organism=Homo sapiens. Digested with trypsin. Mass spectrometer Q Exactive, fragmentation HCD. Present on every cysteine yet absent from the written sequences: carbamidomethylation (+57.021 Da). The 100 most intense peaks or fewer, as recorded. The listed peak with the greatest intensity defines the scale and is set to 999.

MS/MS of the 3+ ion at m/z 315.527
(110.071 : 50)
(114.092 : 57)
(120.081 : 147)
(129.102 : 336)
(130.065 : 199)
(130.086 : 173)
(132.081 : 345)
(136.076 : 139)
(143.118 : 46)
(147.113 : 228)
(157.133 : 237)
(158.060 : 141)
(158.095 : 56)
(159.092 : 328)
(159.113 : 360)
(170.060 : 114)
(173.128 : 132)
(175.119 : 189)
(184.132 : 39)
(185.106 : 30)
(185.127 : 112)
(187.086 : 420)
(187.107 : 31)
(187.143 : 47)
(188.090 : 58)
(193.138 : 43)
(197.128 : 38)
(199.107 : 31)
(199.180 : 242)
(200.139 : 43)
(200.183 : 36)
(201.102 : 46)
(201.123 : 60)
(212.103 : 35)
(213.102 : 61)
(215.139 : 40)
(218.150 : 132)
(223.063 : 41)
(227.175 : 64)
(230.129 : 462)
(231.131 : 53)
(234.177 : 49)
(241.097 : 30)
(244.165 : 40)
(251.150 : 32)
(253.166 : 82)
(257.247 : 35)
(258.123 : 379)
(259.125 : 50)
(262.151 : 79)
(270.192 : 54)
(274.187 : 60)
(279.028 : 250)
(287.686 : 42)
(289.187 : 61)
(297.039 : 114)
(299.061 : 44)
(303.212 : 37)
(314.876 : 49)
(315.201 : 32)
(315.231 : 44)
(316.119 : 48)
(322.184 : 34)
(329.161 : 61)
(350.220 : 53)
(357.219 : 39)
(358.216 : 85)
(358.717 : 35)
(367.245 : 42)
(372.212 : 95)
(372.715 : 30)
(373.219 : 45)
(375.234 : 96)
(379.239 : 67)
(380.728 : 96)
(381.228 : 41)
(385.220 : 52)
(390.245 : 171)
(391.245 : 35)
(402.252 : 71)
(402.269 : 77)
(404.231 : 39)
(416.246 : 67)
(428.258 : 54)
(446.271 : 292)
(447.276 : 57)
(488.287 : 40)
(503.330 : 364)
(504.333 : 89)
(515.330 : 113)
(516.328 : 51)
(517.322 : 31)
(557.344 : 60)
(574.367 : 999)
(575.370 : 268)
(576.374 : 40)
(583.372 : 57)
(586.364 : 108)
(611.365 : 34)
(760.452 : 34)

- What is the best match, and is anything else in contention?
  IAWALSRK
Estimated probability: 99%

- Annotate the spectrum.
  * 129.102 = y1-18
* 130.086 = y1-17
* 147.113 = y1
* 157.133 = a2
* 159.092 = imm. W
* 185.127 = b2
* 287.686 = y5(2+)
* 303.212 = y2
* 329.161 = internal-AWA
* 372.212 = y6-17(2+)
* 372.715 = y6-17(2+)+i
* 380.728 = y6(2+)
* 381.228 = y6(2+)+i
* 390.245 = y3
* 416.246 = y7(2+)
* 428.258 = internal-ALSR
* 503.330 = y4
* 504.333 = y4+i
* 557.344 = y5-17
* 574.367 = y5
* 575.370 = y5+i
* 576.374 = y5+2i
* 760.452 = y6

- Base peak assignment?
  m/z 574.367 is assigned as y5, that is, the last 5 residues (ALSRK), charge 1+.

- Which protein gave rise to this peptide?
  Lactoylglutathione lyase (GLO1, Q04760), residues 89 to 96.